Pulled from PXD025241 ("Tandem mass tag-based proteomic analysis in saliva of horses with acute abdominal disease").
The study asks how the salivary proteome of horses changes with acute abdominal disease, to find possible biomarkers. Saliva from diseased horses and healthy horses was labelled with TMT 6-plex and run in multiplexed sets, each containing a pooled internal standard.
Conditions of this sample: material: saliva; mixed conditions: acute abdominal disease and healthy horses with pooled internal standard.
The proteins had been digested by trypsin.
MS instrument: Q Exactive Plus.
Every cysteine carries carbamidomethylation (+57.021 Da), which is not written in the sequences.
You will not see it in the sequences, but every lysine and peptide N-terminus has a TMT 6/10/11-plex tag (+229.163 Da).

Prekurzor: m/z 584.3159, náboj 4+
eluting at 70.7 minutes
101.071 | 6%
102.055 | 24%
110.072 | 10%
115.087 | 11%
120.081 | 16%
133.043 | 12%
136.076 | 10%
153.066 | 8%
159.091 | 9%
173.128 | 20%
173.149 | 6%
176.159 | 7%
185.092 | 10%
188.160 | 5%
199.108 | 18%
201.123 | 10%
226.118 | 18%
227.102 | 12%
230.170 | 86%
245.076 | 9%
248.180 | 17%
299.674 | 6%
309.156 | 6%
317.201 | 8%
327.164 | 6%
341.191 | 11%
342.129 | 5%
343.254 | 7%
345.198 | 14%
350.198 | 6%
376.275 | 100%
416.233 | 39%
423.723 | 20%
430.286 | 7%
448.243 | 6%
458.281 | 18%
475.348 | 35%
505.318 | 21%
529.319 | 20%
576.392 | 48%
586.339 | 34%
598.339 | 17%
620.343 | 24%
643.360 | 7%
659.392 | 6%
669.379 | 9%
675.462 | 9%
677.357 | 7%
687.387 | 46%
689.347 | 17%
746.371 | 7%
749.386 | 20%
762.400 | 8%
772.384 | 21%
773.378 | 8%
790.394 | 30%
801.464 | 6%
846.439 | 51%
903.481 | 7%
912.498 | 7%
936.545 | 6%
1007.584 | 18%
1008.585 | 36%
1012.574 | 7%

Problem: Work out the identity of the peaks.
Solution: y1 +K at 376.275, y2 +V at 475.348, y3 +T at 576.392, y4 +V at 675.462, b1 +D at 345.198, b2 +L at 458.281, b3 +Q at 586.339, b4 +T at 687.387, b6 +PQ at 912.498, b4-H2O at 669.379, a1 at 317.201, a2 at 430.286, a4 at 659.392, internal-QTP-H2O at 309.156, internal-QTP at 327.164, imm Q at 101.071, imm E at 102.055, cleaved tag at 230.170

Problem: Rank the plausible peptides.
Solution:
1) DLQTPQTTTADEEVTVK, 0.99

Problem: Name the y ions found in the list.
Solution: y1, y2, y3 and y4.

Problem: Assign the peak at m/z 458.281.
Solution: The m/z 458.281 peak is b2, meaning the first 2 residues (DL), charge 1+.

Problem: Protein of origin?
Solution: Prolactin-inducible protein homolog (PIP, F6V6R7), residues 39 to 55.

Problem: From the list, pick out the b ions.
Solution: b1, b2, b3, b4 and b6.